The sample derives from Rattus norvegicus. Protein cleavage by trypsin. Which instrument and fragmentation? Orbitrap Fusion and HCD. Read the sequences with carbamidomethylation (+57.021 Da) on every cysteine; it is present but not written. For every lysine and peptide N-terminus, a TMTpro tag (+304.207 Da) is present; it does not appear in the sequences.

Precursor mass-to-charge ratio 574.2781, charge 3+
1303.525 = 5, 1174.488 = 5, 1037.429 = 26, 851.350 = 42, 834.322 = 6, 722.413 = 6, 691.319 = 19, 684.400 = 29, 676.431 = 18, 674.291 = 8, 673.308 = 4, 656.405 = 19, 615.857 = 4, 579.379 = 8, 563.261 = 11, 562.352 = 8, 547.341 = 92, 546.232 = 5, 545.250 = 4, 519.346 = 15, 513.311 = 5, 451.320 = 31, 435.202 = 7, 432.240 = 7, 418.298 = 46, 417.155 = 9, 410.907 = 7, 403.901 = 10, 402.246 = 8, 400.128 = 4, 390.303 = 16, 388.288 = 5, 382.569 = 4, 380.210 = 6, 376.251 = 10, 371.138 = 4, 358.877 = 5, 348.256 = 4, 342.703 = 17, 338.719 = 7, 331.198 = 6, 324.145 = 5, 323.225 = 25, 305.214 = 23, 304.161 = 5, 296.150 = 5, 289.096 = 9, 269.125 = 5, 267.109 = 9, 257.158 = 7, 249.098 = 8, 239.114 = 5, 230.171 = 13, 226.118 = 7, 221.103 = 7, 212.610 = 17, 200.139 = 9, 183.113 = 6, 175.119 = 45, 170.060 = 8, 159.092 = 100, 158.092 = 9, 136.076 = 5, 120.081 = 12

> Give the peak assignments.
y1-17 158.092, Imm-W 159.092, y1 175.119, EH-28 internal 239.114, EH-18 internal 249.098, EH internal 267.109, CQ internal 289.096, HW-28 internal 296.150, y2 304.161, whole tag 305.214, HW internal 324.145, b3(2+) 342.703, a1 390.303, CQQ internal 417.155, b1 418.298, y3 435.202, a2 519.346, y4-18 545.250, y4-17 546.232, b2 547.341, y4 563.261, a3 656.405, y5-18 673.308, y5-17 674.291, b3 684.400, y5 691.319, y6-17 834.322, y6 851.350, y7 1037.429, y8 1174.488, y9 1303.525

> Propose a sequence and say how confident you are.
- LEHWCQQMER [near certain, 99%]

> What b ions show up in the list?
b1, b2 and b3.

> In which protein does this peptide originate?
Disks large-associated protein 3 (Dlgap3, P97838), residues 807 to 816.

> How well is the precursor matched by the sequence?
Calculated m/z 574.2788 implies an error of -1.2 ppm.